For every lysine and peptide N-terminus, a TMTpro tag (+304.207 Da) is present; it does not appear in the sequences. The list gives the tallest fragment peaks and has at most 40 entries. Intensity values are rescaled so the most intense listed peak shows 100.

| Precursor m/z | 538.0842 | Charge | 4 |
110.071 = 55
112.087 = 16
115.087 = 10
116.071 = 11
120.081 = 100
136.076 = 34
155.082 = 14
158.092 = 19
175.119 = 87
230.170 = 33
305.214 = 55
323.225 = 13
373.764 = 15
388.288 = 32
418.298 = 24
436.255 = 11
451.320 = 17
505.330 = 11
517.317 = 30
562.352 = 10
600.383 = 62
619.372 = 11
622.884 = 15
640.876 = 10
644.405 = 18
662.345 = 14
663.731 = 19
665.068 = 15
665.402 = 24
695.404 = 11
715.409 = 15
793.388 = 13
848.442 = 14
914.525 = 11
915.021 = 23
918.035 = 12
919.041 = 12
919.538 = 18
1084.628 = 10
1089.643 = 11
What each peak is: 175.119 y1 +R; 600.383 y5; 715.409 y6 +D; 622.884 y8^2+ +PK; 517.317 b8^3+; 158.092 y1-NH3; 644.405 b3-NH3; 112.087 Imm-R-NH3; 305.214 cleaved tag
Candidate sequences: {"RVTIMPKDIQLAR": "90%"}
Chemical formula: C83[13C]14H171N23[15N]4O24S
Precursor mass error: +0.7 ppm
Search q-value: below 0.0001
Residues the ladder does not order: R1-M5, P6-K7, I9-A12

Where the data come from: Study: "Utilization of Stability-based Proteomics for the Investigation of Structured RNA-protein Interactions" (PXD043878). In terms of species, the sample is from Homo sapiens. Sample conditions: strain: LNCaP; material: nuclear lysate. Enzyme used for proteolysis: trypsin. Instrument: Orbitrap Exploris 480; fragmentation: HCD.